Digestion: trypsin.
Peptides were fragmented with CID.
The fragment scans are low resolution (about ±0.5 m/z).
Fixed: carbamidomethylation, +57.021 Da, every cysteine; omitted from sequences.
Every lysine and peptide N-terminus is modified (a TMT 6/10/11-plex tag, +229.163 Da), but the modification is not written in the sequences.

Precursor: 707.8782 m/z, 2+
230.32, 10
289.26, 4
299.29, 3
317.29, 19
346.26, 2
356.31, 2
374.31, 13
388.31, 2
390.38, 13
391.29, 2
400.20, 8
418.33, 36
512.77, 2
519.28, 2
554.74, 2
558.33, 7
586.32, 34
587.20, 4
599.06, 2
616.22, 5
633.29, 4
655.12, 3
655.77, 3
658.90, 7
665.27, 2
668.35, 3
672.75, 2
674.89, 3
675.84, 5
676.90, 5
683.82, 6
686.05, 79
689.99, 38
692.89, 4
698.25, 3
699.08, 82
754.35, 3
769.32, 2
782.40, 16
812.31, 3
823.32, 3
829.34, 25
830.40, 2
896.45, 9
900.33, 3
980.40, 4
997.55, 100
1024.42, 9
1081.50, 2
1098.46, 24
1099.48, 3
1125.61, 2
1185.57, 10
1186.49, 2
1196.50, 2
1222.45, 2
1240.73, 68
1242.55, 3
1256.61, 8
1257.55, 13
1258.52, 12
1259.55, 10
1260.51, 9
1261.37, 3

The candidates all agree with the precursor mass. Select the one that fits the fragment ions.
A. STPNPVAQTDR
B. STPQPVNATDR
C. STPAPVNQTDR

C fits best. Per candidate, the matched b and y ions number 11 for A, 10 for B and 16 for C.

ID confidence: 99%
Peak assignments:
519.28 → y4+
633.29 → y5+
829.34 → y7+
900.33 → y8+
997.55 → y9+
1098.46 → y10+
418.33 → b2+
586.32 → b4+
782.40 → b6+
896.45 → b7+
1024.42 → b8+
1125.61 → b9+
1240.73 → b10+
374.31 → y3-NH3+
616.22 → y5-NH3+
812.31 → y7-NH3+
980.40 → y9-NH3+
1081.50 → y10-NH3+
400.20 → b2-H2O+
665.27 → b5-H2O+
1222.45 → b10-H2O+
289.26 → a1+
390.38 → a2+
558.33 → a4+
754.35 → a6+
317.29 → b1+ or y5++
699.08 → prec-H2O++
587.20 → b4+ isotope
830.40 → y7+ isotope
1099.48 → y10+ isotope